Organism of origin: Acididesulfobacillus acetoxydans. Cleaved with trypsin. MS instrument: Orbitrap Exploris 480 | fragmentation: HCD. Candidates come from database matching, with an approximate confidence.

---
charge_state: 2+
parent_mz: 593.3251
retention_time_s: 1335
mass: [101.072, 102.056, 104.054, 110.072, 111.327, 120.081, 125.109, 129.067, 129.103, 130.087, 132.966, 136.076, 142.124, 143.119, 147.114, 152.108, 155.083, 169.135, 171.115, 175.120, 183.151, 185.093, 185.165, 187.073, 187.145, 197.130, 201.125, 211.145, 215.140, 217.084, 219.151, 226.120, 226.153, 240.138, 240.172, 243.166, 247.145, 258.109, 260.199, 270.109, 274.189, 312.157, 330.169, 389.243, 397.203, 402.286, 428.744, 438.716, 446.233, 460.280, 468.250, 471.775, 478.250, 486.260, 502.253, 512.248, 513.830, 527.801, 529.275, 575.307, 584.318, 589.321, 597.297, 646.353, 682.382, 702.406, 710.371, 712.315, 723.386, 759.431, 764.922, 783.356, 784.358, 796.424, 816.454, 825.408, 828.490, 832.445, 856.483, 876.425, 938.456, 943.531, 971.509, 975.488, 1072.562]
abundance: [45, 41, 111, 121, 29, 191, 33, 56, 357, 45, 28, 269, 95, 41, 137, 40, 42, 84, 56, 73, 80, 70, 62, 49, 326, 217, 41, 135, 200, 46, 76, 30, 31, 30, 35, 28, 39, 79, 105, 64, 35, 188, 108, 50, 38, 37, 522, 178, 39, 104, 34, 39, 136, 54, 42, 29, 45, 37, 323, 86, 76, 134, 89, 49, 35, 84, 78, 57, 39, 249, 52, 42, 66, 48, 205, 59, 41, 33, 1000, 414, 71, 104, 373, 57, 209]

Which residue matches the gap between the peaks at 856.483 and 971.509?
The peaks are 115.026 apart, matching aspartate (D) with residue mass 115.027.

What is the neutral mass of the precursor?
1184.636 Da, the result of (m/z minus 1.00728) times 2.

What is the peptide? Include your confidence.
LTDPGLEAELK [confident, 99%]

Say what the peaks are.
- Imm-E, 102.056
- y1-H2O+, 129.103
- y1-NH3+, 130.087
- int. GL-CO, 143.119
- y1+, 147.114
- int. PG, 155.083
- int. GL, 171.115
- a2+, 187.145
- b2-H2O+, 197.130
- b2+, 215.140
- int. TD, 217.084
- y2+, 260.199
- int. DPG, 270.109
- b3-H2O+, 312.157
- b3+, 330.169
- y3+, 389.243
- y8++, 428.744
- y4+, 460.280
- int. PGLEA, 468.250
- y9++, 486.260
- prec-H2O++, 584.318
- y5+, 589.321
- int. PGLEAE, 597.297
- y6+, 702.406
- y7+, 759.431
- y8+, 856.483
- y9+, 971.509
- y10+, 1072.562

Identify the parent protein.
Cell division protein FtsQ (DEACI_0185, A0A8S0WQV4), residues 152 to 162.

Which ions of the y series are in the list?
y1, y2, y3, y4, y5, y6, y7, y8, y9 and y10.

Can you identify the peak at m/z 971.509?
Peak at m/z 971.509, assigned y9+: the last 9 residues (DPGLEAELK), charge 1+.

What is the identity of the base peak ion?
What appears at m/z 856.483 is y8+, namely the last 8 residues (PGLEAELK), charge 1+.